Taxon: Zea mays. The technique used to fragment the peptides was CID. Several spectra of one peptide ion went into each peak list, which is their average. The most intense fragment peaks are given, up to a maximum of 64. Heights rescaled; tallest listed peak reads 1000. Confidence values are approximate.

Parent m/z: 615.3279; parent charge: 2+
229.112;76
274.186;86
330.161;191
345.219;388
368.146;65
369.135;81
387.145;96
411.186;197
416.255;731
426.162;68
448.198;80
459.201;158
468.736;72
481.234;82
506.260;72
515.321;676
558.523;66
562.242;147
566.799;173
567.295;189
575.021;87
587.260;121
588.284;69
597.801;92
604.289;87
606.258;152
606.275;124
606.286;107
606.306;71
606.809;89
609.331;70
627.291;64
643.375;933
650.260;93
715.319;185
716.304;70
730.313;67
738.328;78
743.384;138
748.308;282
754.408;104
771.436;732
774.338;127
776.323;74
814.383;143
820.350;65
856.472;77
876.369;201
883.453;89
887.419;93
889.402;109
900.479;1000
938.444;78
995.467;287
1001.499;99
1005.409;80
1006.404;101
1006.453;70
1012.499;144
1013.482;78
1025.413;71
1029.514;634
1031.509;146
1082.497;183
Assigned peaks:
274.186  y2 +VR
345.219  y3 +A
416.255  y4 +A
515.321  y5 +V
643.375  y6 +Q
771.436  y7 +Q
900.479  y8 +E
1029.514  y9 +E
330.161  b3 +SLE
459.201  b4 +E
587.260  b5 +Q
715.319  b6 +Q
814.383  b7 +V
754.408  y7-NH3
883.453  y8-NH3
1012.499  y9-NH3
506.260  y9-H2O 2+
938.444  b9-H2O
606.306  precursor-H2O 2+
606.809  precursor-NH3 2+
369.135  int EEQ-H2O
387.145  int EEQ
Interpretation: SLEEQQVAAVR (prob. 0.99)
Modifications: none | Chemical formula: C51H88N16O19 | Calculated monoisotopic mass: 1228.6412 Da | Matched intensity: 59% | Stretches of unproven order: S1-L2, V10-R11